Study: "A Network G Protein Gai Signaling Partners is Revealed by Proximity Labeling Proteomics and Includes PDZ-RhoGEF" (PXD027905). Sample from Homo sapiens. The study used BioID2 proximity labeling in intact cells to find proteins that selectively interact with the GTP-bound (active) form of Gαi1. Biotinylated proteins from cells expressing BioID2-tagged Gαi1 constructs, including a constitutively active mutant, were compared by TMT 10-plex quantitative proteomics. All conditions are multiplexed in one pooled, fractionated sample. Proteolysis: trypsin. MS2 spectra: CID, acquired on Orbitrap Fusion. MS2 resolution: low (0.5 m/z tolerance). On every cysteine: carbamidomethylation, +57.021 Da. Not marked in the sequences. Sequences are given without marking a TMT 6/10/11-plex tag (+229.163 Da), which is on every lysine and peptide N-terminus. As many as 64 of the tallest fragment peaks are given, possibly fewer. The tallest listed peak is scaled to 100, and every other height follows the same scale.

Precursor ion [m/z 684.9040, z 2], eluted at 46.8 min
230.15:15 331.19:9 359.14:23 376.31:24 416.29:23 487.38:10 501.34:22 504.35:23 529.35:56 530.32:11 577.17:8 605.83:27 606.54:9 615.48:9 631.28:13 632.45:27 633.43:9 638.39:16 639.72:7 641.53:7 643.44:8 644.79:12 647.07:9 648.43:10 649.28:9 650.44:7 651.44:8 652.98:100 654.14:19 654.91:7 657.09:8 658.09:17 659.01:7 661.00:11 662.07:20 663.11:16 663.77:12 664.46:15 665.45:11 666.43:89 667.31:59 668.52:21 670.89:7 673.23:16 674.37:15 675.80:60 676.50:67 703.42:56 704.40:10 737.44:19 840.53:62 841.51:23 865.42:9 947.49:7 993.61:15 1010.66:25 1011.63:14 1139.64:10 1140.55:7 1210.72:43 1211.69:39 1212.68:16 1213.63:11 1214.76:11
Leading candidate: EGIHAQQK - 99%
Modifications: only the fixed ones
Elemental formula: C54[13C]8H103N15[15N]2O17
Error: +0.6 ppm
Share of listed intensity explained: 48%
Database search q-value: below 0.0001
Organism: Bos taurus
Residues the ladder does not order: none
Fragment annotation:
m/z 376.31: y1
m/z 504.35: y2
m/z 632.45: y3
m/z 703.42: y4
m/z 840.53: y5
m/z 1010.66: y7
m/z 359.14: b1
m/z 416.29: b2
m/z 529.35: b3
m/z 666.43: b4
m/z 737.44: b5
m/z 865.42: b6
m/z 993.61: b7
m/z 487.38: y2-NH3
m/z 615.48: y3-NH3
m/z 648.43: b4-H2O
m/z 331.19: a1
m/z 501.34: a3
m/z 638.39: a4
m/z 675.80: p-H2O++
m/z 530.32: b3 isotope
m/z 633.43: y3 isotope
m/z 704.40: y4 isotope
m/z 841.51: y5 isotope
m/z 1011.63: y7 isotope